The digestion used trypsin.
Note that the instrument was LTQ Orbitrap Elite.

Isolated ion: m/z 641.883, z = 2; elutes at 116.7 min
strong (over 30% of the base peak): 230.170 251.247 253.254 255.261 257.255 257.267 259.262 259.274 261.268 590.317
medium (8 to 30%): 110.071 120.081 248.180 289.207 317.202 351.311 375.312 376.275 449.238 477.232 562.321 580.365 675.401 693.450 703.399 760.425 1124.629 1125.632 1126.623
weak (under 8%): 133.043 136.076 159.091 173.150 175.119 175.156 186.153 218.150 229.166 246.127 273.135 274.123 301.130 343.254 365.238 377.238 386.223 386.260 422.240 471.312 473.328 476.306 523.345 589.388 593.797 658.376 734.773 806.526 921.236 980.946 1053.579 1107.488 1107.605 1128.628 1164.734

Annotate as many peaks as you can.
[(120.08, "immonium F"), (133.04, "immonium C(cam)"), (230.17, "whole tag"), (289.21, "a1"), (317.20, "b1"), (376.28, "y1"), (449.24, "a2"), (477.23, "b2"), (523.35, "y2"), (562.32, "a3"), (580.37, "y3"), (590.32, "b3"), (675.40, "a4"), (693.45, "y4"), (703.40, "b4"), (760.43, "b5"), (806.53, "y5")]

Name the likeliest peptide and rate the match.
[+229.1629]-SC[+57.0215]LIGFK[+229.1629]
Match probability: 99%

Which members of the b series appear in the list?
b1, b2, b3, b4 and b5.

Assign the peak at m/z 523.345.
The annotation at m/z 523.345 is y2, which stands for the last 2 residues (FK), charge 1+.